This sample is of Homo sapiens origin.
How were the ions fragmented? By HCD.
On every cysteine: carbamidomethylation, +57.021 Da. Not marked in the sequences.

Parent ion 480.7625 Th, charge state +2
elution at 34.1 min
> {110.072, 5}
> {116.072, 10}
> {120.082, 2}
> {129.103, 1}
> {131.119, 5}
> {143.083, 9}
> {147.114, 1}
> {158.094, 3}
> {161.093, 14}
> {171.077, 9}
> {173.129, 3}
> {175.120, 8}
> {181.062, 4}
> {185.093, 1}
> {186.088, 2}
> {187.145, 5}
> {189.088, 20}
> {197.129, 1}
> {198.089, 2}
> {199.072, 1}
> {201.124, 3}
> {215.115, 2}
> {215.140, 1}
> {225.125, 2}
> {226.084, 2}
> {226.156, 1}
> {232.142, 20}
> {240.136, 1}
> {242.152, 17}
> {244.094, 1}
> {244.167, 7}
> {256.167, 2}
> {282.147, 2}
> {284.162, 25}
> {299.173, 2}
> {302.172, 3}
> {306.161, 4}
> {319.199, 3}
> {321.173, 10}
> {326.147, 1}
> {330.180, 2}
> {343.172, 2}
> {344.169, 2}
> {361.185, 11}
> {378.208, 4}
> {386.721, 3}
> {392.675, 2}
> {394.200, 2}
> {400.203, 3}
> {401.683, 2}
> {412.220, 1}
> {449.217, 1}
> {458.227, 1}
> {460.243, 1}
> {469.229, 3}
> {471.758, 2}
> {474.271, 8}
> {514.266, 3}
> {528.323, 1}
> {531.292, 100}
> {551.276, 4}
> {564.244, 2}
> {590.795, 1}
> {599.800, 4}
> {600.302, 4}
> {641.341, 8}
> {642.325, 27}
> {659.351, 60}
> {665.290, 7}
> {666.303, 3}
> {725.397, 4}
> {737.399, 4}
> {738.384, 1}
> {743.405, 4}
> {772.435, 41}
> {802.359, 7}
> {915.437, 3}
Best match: STLQGLEGR [0.99]
Elemental formula: C39H69N13O15
Intensity explained: 75%
Bonds covered: 7 of 8
From protein: Centrosomal protein 43 (CEP43, O95684)
Protein positions: 99-107
Observed mass: 959.510 Da
Interpreted peaks: y1-NH3 158.09, a2 161.09, b2-H2O 171.08, y1 175.12, int(QG) 186.09, int(TL-CO) 187.15, b2 189.09, int(TL-H2O) 197.13, y2-NH3 215.12, int(TL) 215.14, y2 232.14, int(LQ) 242.15, b3-H2O 284.16, int(LQG) 299.17, b3 302.17, y6-H2O²⁺ 321.17, y6²⁺ 330.18, y3-H2O 343.17, y3 361.19, y7-NH3²⁺ 378.21, y7²⁺ 386.72, b4-H2O 412.22, prec-H2O²⁺ 471.76, y4 474.27, y5-NH3 514.27, y5 531.29, y6-H2O 641.34, y6-NH3 642.33, y6 659.35, y7 772.44